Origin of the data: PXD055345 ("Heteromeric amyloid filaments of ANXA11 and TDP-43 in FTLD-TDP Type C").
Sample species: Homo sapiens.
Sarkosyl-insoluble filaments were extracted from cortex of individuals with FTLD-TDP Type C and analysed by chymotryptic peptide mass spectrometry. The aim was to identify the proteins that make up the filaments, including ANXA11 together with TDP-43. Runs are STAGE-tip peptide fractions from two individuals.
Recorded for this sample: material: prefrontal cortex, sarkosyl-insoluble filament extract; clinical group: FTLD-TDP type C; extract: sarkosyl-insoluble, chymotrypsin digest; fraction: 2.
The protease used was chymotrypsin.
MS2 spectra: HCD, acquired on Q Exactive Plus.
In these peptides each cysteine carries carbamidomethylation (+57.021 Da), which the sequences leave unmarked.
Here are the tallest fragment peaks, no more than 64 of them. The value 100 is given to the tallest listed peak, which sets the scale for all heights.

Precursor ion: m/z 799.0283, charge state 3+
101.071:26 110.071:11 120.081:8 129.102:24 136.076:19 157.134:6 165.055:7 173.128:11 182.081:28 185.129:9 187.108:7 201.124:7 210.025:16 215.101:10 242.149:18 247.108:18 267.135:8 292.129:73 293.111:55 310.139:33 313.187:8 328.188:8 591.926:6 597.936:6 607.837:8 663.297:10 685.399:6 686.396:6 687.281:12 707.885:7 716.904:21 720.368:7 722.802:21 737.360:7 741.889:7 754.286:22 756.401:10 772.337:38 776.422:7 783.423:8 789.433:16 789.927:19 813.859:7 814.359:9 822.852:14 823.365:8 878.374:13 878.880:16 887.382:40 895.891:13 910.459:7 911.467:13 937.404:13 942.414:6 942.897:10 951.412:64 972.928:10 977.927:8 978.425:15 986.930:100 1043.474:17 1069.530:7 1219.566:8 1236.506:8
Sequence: VNQCHDPNEAAHAVTEQAIQY (confidence 99%)
Modifications: only the fixed ones; Chemical formula: C100H151N31O36S; Error: -1.2 ppm; Cleavages seen: 11 of 20; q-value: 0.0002; Organism: Homo sapiens; Order not fixed by the main ion series: V1-D6, P7-A11
Fragment assignments: 101.071 is immonium Q; 110.071 is immonium H; 136.076 is immonium Y; 157.134 is int(AI-CO); 173.128 is int(VT-CO); 182.081 is y1; 185.129 is int(AI); 201.124 is int(VT); 242.149 is int(IQ); 292.129 is y2-H2O; 293.111 is y2-NH3; 310.139 is y2; 313.187 is int(QAI); 687.281 is b12++; 722.802 is b13++; 754.286 is b6; 772.337 is b14++; 813.859 is b15-H2O++; 814.359 is b15-H2O++ isotope; 822.852 is b15++; 878.374 is b16-H2O++; 878.880 is b16-H2O++ isotope; 887.382 is b16++; 942.414 is b17-H2O++; 942.897 is b17-NH3++; 951.412 is b17++; 977.927 is b18-H2O++; 978.425 is b18-NH3++; 986.930 is b18++; 1043.474 is b19++; 1236.506 is b11